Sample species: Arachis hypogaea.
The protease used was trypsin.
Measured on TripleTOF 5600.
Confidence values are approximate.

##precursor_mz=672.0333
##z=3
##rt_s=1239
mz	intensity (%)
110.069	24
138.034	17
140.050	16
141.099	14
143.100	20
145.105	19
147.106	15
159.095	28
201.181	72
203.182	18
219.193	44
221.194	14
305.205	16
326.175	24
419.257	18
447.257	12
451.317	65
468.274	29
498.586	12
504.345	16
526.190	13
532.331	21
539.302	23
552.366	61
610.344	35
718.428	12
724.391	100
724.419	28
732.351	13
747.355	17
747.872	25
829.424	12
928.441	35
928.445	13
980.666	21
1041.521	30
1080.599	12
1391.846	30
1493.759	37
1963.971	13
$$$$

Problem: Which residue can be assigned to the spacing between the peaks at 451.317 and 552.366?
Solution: Gap: 101.049 | Match: threonine (T) | Residue mass: 101.048

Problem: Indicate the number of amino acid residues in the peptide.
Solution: It contains 13 residues.

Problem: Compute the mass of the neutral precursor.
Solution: That works out to 2013.078 Da: (m/z − 1.00728) × 3.

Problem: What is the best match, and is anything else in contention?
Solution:
#1 (itraq8)-YAANPLDADNLTK(itraq8) | near certain

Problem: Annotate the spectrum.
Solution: b4 at 724.391; y1 at 451.317; y2 at 552.366; b3 at 610.344; b1 at 468.274; y7 at 1080.599

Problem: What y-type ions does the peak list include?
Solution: y1, y2 and y7.

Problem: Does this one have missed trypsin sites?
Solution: Count: 0.

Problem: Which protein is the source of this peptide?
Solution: Mitochondrial import receptor subunit TOM20 (Ahy_A10g050602, A0A445B9X9), residues 64 to 76; it is shared, with other genes numbering 1.